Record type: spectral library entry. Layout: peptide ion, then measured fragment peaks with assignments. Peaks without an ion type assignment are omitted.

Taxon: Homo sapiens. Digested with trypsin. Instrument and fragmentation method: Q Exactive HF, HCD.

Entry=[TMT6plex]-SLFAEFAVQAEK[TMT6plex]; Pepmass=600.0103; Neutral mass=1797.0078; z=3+
120.081[100.0] F immonium
777.434[93.0] b5
376.276[36.0] y1
230.170[33.0] whole tag
577.355[32.5] b3
648.392[30.6] b4
576.356[29.8] y3
505.318[25.1] y2
924.503[22.2] b6
430.286[15.3] b2
749.439[12.8] a5
704.414[11.9] y4
687.386[11.6] y4-NH3
995.540[9.6] b7
317.202[9.3] b1
487.308[8.5] y2-H2O
896.508[7.2] a6
343.705[6.5] y4-H2O 2+
402.291[4.9] a2
549.360[4.7] a3
201.087[4.4] int AE
803.483[4.3] y5
686.405[4.2] y4-H2O
143.118[4.1] int AV-CO
228.134[4.0] int VQ
620.397[2.9] a4
183.076[2.5] int AE-H2O
244.158[2.3] y2-H2O 2+
219.113[2.2] int FA
191.118[2.1] int FA-CO
171.113[1.8] int AV
Assignment confidence: confident

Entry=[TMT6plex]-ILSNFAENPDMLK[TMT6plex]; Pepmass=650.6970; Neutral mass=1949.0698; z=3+
120.081[100.0] F immonium
657.414[92.8] b4
230.170[80.8] whole tag
376.276[70.8] y1
620.401[37.5] y3
489.360[36.1] y2
343.254[31.7] b1
804.482[31.3] b5
213.087[29.9] int PD
456.338[27.2] b2
832.480[20.9] y5
543.371[19.8] b3
735.428[19.7] y4
776.487[19.5] a5
875.519[13.6] b6
315.259[12.6] a1
629.419[12.0] a4
639.403[11.5] b4-H2O
185.092[11.5] int PD-CO
1004.562[9.3] b7
525.360[7.7] b3-H2O
201.087[5.9] int AE
344.127[5.4] int PDM
173.092[5.3] int AE-CO
212.103[4.2] int NP
Assignment confidence: confident

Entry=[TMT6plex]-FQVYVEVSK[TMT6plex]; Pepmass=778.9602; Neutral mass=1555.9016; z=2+
230.170[100.0] whole tag
505.297[58.4] b2
767.429[30.2] b4
377.239[30.1] b1
604.366[29.9] b3
463.308[24.5] y2
376.276[21.1] y1
995.540[19.7] b6
349.244[16.4] a1
866.497[15.6] b5
576.371[15.5] a3
562.377[15.0] y3
691.419[15.0] y4
953.551[13.7] y6
477.302[13.3] a2
136.076[10.6] Y immonium
790.488[10.1] y5
120.081[8.8] F immonium
739.434[7.8] a4
1052.620[6.0] y7
263.139[4.5] int VY
1094.609[4.2] b7
235.144[3.9] int VY-CO
228.134[3.6] int QV
673.409[3.3] y4-H2O
200.139[3.3] int QV-CO
967.547[2.8] a6
391.198[2.6] int QVY
1180.676[2.5] y8
392.182[2.4] int YVE
838.502[2.3] a5
229.119[2.1] int VE
201.123[1.9] int VE-CO
Assignment confidence: confident

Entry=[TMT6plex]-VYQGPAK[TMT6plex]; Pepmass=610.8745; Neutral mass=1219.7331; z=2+
230.170[100.0] whole tag
329.238[33.1] b1
601.387[31.1] y4
301.244[28.8] a1
376.276[20.0] y1
892.509[19.6] y6
620.361[15.6] b3
492.302[14.6] b2
544.366[13.6] y3
729.445[7.6] y5
136.076[7.4] Y immonium
712.419[7.3] y5-NH3
677.382[7.1] b4
592.366[5.9] a3
464.307[4.7] a2
447.313[3.6] y2
845.471[2.8] b6
817.479[2.3] a6
602.361[1.6] parent-NH3 2+
649.387[1.5] a4
169.097[1.4] int PA
Assignment confidence: confident

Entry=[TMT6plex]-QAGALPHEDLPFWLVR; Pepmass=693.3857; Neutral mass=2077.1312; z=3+
557.325[100.0] b4
670.409[71.6] b5
110.072[38.7] H immonium
486.287[34.9] b3
235.119[32.3] int PH
817.472[31.5] y6
930.556[31.3] y7
529.330[26.6] a4
230.170[25.6] whole tag
175.119[17.8] y1
207.124[17.3] int PH-CO
431.208[15.7] int PFW
159.092[15.4] W immonium
642.414[15.3] a5
358.228[14.4] b1
1045.583[13.5] y8
245.129[13.5] int PF
1174.626[13.1] y9
479.189[12.2] int PHED
574.799[11.8] b9 2+
429.266[11.0] b2
544.292[10.1] int LPFW
382.136[9.8] int HED
120.081[9.2] F immonium
217.134[9.1] int PF-CO
556.323[7.8] y4-NH3
573.351[5.6] y4
364.125[5.3] int HED-H2O
1311.686[4.7] y10
300.171[4.7] int WL
330.233[4.6] a1
720.419[4.5] y5
267.109[4.4] int HE
257.161[4.2] y2-NH3
158.092[4.1] y1-NH3
334.155[3.6] int FW
1408.733[3.4] y11
364.162[3.3] int PHE
452.764[2.9] b7 2+
387.272[2.9] y3
800.447[2.8] y6-NH3
1156.615[2.8] y9-H2O
274.187[2.8] y2
643.360[2.7] int PFWLV
Assignment confidence: confident